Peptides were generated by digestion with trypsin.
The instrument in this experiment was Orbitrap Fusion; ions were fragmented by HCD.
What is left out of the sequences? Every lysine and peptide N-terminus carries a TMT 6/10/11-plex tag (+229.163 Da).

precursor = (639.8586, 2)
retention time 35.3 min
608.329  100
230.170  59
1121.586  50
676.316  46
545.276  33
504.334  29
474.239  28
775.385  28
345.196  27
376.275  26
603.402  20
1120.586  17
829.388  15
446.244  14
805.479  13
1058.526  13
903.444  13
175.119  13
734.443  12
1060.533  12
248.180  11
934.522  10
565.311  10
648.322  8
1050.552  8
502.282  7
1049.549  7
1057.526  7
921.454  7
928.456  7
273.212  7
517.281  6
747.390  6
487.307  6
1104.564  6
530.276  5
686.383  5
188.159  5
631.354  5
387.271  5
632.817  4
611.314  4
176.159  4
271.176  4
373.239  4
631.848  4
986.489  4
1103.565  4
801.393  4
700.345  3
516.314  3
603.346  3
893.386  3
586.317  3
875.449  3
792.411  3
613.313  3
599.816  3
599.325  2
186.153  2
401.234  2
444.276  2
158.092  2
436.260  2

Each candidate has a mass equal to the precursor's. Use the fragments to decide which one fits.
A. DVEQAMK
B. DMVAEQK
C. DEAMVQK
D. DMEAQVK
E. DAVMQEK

Final answer: C, DEAMVQK. Matched b and y ions: 4 for A, 6 for B, 12 for C, 6 for D and 4 for E.

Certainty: 99%
Fragment matches: {"y1 +K": 376.275, "y2 +Q": 504.334, "y3 +V": 603.402, "y4 +M": 734.443, "y5 +A": 805.479, "y6 +E": 934.522, "b1 +D": 345.196, "b2 +E": 474.239, "b3 +A": 545.276, "b4 +M": 676.316, "b5 +V": 775.385, "b6 +Q": 903.444, "y2-NH3": 487.307, "a2": 446.244, "a3": 517.281, "a4": 648.322, "a5": 747.390, "a6": 875.449, "intact tag": 230.170}
Probable co-eluting peptide: GNEM[Oxidation]SEVLR [z=2] - y1 175.119, y3 387.271, b2 401.234, y4 516.314, b3 530.276, y5 603.346, b6 893.386